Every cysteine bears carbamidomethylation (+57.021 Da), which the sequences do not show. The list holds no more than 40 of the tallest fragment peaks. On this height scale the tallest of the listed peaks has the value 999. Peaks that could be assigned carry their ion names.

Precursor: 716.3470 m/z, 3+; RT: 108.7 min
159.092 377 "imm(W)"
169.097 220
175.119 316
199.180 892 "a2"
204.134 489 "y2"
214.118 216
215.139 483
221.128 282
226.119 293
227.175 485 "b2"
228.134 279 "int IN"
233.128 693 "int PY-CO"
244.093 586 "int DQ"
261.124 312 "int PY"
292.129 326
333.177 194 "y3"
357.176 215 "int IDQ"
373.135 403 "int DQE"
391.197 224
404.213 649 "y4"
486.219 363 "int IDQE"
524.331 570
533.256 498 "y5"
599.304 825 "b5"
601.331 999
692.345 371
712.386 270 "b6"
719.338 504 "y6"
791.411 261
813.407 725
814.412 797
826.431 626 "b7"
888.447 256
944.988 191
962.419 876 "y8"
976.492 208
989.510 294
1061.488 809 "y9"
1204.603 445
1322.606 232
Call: IIDQEINPYVDQWEAEGK, 99%
Modifications: none; Formula: C96H143N23O33; Theoretical neutral mass: 2146.0219 Da; Precursor mass error: -1.3 ppm; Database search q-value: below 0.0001; Source protein: Zgc:85777 (zgc:85777, A0A8P4FYT5); Residues: 68-85; Protein's organism: Dicentrarchus labrax; Observed mass: 2146.019 Da; Residues the ladder does not order: D3-E5, P8-Y9, D11-Q12, G17-K18

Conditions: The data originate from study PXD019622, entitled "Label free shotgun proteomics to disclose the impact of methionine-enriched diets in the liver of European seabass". Sample: Dicentrarchus labrax. Recorded for this sample: material: liver; time: 85 days of feeding. Proteolysis was carried out with trypsin. The peptides were measured on Q Exactive.